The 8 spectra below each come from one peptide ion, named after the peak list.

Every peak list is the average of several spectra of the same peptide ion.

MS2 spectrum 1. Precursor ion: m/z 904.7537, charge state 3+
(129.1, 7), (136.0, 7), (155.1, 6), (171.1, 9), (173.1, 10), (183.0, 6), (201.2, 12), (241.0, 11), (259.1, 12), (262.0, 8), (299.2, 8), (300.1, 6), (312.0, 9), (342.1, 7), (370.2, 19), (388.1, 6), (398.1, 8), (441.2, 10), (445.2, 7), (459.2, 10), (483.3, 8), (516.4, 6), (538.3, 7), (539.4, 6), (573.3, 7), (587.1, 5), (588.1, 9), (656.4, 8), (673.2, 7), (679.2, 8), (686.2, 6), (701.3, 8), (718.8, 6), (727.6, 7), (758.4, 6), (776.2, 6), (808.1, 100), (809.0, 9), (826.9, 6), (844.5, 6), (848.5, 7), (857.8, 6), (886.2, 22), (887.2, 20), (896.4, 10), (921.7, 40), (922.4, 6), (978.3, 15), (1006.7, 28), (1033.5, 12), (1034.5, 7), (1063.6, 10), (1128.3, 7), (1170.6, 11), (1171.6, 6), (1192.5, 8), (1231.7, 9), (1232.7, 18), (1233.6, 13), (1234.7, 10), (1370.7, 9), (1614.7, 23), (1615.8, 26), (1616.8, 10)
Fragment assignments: 538.3 is y4+, 1033.5 is y8+, 1170.6 is y9+, 1370.7 is y11+, 1614.7 is y13+, 808.1 is y13++, 857.8 is y14++, 886.2 is y15++, 921.7 is y16++, 978.3 is y17++, 201.2 is b2+, 459.2 is b4+, 758.4 is b7+, 129.1 is y1-H2O+, 441.2 is b4-H2O+, 173.1 is a2+, 701.3 is y5+ or b6+, 1006.7 is y18++ or b19++, 136.0 is imm Y, 1034.5 is y8+ iso1, 1171.6 is y9+ iso1, 1615.8 is y13+ iso1
Putative peptide: EAEEELGIAGVPFAEHGQFYFEDK
Conf.: confident
Competing matches: none
Residues the ladder does not order: E1-A2, E5-G7, P12-F13, A14-E15, G17-Y20, F21-K24

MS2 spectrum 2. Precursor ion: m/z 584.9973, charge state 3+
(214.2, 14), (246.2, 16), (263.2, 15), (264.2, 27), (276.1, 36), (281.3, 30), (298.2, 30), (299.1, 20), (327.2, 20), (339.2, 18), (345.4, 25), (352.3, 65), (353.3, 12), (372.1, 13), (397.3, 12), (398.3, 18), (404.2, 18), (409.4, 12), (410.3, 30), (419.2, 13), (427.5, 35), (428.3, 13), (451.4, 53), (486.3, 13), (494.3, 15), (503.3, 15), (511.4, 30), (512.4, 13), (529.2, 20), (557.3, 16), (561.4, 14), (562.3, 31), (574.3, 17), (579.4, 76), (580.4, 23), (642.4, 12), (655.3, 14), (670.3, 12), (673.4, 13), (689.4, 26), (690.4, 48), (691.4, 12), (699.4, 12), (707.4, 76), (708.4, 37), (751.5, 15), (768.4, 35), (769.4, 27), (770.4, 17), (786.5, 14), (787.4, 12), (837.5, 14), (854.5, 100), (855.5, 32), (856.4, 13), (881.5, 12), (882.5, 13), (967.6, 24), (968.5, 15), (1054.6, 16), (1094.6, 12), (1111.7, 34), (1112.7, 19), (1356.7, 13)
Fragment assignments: 967.6 is y8+, 1054.6 is y9+, 1111.7 is y10+, 1356.7 is y12+, 298.2 is b3+, 397.3 is b4+, 511.4 is b5+, 642.4 is b6+, 699.4 is b7+, 786.5 is b8+, 655.3 is b12++, 494.3 is b5-NH3+, 579.4 is parent-H2O+++, 512.4 is b5+ iso1, 968.5 is y8+ iso1, 1112.7 is y10+ iso1
Putative peptide: IAIVNMGSL(+6)FQQVAQK
Conf.: fairly confident
Competing matches: none
Residues the ladder does not order: I1-I3, L9-Q12, V13-K16

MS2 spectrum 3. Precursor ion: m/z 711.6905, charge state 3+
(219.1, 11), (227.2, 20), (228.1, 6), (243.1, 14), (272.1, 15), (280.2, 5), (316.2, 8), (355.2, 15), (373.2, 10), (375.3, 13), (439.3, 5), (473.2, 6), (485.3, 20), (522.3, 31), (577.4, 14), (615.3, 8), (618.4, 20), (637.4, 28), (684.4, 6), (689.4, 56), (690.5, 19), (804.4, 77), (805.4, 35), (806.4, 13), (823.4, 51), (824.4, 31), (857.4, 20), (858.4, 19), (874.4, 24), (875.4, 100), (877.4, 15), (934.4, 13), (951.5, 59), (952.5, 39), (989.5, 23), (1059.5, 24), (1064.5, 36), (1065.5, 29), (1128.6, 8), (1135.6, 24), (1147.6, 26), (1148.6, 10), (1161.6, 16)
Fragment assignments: 375.3 is y3+, 618.4 is y5+, 689.4 is y6+, 804.4 is y7+, 875.4 is y8+, 1059.5 is y10+, 485.3 is b4+, 874.4 is b8+, 615.3 is b5-NH3+, 857.4 is b8-NH3+ or y8-H2O+, 1128.6 is y11-H2O+ or b11-NH3+, 690.5 is y6+ iso1, 805.4 is y7+ iso1
Putative peptide: LQNEFAGNISALADAENISR
Conf.: fairly confident
Competing matches: none
Residues the ladder does not order: L1-E4, F5-N8, I9-S10, A11-L12, E16-N17, I18-R20

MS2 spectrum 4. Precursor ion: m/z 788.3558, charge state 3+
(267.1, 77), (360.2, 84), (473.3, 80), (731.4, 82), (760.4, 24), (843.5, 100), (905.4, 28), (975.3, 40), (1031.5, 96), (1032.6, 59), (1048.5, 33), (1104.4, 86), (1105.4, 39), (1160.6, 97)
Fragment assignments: 360.2 is y3+, 473.3 is y4+, 843.5 is y7+, 1031.5 is y9+, 1160.6 is y10+, 975.3 is b8+, 1104.4 is b9+, 760.4 is b13++, 267.1 is a2+, 1032.6 is y9+ iso1, 1105.4 is b9+ iso1
Putative peptide: MYEFSDMAEVESTLEQLANR
Conf.: fairly confident
Competing matches: none
Residues the ladder does not order: M1-A8, S12-T13, L14-Q16, A18-R20

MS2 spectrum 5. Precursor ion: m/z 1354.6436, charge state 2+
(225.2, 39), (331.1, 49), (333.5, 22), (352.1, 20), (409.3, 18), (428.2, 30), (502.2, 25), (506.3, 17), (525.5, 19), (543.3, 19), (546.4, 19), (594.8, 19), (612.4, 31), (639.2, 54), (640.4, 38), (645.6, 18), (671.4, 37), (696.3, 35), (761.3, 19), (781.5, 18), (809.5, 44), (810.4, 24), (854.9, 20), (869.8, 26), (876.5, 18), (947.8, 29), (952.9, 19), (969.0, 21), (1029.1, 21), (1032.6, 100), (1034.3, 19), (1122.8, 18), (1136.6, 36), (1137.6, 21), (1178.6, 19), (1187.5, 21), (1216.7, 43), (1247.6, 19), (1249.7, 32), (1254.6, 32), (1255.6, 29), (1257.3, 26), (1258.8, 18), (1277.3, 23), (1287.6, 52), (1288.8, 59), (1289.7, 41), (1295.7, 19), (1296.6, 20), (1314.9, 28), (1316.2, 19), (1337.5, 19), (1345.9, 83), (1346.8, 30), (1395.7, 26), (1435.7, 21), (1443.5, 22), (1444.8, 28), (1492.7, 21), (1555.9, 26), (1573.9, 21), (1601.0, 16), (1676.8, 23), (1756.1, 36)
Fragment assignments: 331.1 is y3+, 543.3 is y5+, 671.4 is y6+, 947.8 is y8+, 1216.7 is y11+, 1444.8 is y13+, 225.2 is b2+, 639.2 is b6+, 696.3 is b7+, 809.5 is b8+, 1136.6 is b11+, 1492.7 is b14+, 1555.9 is y14-NH3+, 1277.3 is y24-H2O++, 409.3 is b4-H2O+, 506.3 is b5-H2O+, 1247.6 is b12-NH3+, 781.5 is a8+, 1345.9 is parent-H2O++, 810.4 is b8+ iso1, 1137.6 is b11+ iso1
Putative peptide: HSTTPN(deam)GIPDDQEVPTAFEKPDVGR
Conf.: confident
Competing matches: none
Residues the ladder does not order: H1-S2, T3-N6, P9-D11, E13-V14, P15-A17, F18-E19, P21-D22, V23-R25

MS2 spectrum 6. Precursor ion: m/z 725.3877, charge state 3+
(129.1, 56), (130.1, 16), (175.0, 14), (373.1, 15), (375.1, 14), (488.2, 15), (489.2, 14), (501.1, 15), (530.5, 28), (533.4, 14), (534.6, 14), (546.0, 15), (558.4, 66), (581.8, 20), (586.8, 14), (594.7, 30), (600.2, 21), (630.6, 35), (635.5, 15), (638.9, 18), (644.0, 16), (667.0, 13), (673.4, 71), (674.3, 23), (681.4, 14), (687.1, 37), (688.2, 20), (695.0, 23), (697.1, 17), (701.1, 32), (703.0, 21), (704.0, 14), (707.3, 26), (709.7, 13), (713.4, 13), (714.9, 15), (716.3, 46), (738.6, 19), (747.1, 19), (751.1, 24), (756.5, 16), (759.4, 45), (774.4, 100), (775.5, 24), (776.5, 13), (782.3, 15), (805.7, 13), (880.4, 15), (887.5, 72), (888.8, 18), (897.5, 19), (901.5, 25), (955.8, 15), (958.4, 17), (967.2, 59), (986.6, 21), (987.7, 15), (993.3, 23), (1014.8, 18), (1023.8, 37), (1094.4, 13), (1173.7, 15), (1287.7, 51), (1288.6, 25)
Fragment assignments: 175.0 is y1+, 558.4 is y6+, 673.4 is y7+, 774.4 is y8+, 986.6 is y10+, 901.5 is y18++, 967.2 is y19++, 1023.8 is y20++, 373.1 is b3+, 488.2 is b4+, 759.4 is b7+, 530.5 is b10++, 594.7 is b11++, 701.1 is b13++, 635.5 is b12-H2O++ or y13-H2O++, 887.5 is y9+ or b8+, 1287.7 is y13+ or b12+, 674.3 is y7+ iso1, 775.5 is y8+ iso1, 987.7 is y10+ iso1
Putative peptide: KLMDSIAKGDEVLTN(deam)GGLVGR
Conf.: confident
Competing matches: none
Residues the ladder does not order: S5-A7, K8-D10, V12-L13, G16-G20

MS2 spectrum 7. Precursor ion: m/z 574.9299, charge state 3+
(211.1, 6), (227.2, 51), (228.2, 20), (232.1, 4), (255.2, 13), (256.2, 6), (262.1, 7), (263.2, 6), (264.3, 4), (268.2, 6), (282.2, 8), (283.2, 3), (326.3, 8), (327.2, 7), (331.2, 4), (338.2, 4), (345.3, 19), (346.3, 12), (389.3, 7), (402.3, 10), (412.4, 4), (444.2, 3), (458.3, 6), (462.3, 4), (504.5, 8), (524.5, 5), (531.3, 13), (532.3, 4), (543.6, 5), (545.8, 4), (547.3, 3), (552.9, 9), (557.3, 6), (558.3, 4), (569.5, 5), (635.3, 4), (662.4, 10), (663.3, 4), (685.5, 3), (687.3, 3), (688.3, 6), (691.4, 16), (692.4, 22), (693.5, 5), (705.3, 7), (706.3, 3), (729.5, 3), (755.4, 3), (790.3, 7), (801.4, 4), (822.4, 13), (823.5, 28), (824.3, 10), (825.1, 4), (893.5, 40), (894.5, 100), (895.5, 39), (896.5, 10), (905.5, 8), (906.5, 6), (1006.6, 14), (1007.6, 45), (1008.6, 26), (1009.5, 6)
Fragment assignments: 232.1 is y2+, 331.2 is y3+, 402.3 is y4+, 531.3 is y5+, 662.4 is y6+, 790.3 is y7+, 905.5 is y8+, 705.3 is b6+, 687.3 is b6-H2O+, 532.3 is y5+ iso1, 663.3 is y6+ iso1, 706.3 is b6+ iso1, 906.5 is y8+ iso1
Putative peptide: QFEADNIDQMEAVGR
Conf.: fairly confident
Competing matches: none
Residues the ladder does not order: Q1-N6, G14-R15

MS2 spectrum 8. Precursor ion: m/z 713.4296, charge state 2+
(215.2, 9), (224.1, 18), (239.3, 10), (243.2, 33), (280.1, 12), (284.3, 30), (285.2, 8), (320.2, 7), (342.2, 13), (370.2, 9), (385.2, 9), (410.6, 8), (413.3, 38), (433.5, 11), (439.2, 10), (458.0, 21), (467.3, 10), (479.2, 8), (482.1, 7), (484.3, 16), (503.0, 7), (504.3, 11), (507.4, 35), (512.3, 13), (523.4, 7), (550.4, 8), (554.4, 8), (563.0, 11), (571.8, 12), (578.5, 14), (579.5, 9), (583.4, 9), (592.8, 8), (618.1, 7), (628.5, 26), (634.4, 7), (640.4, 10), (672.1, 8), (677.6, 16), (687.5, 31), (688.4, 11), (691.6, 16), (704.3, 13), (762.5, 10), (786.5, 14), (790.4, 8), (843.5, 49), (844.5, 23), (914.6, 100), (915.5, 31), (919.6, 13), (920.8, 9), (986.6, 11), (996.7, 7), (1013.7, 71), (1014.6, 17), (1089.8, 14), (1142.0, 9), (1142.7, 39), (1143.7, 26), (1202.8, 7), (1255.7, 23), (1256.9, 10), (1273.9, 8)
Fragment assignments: 550.4 is y5+, 687.5 is y6+, 786.5 is y7+, 843.5 is y8+, 914.6 is y9+, 458.0 is y9++, 1013.7 is y10+, 507.4 is y10++, 1142.7 is y11+, 571.8 is y11++, 1255.7 is y12+, 628.5 is y12++, 284.3 is b3+, 413.3 is b4+, 512.3 is b5+, 583.4 is b6+, 640.4 is b7+, 1089.8 is b11+, 320.2 is y3-NH3+, 996.7 is y10-NH3+, 563.0 is y11-H2O++, 385.2 is a4+, 484.3 is a5+, 704.3 is parent-H2O++, 688.4 is y6+ iso1, 844.5 is y8+ iso1, 915.5 is y9+ iso1, 1014.6 is y10+ iso1, 1143.7 is y11+ iso1, 1256.9 is y12+ iso1
Putative peptide: AVLEVAGVHNVL(+6)AK
Conf.: confident
Competing matches: none
Residues the ladder does not order: A1-V2, N10-V11, L12-K14

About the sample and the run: The sample was prepared from Escherichia coli. The fragmentation method was HCD. MS2 resolution: low (0.5 m/z tolerance).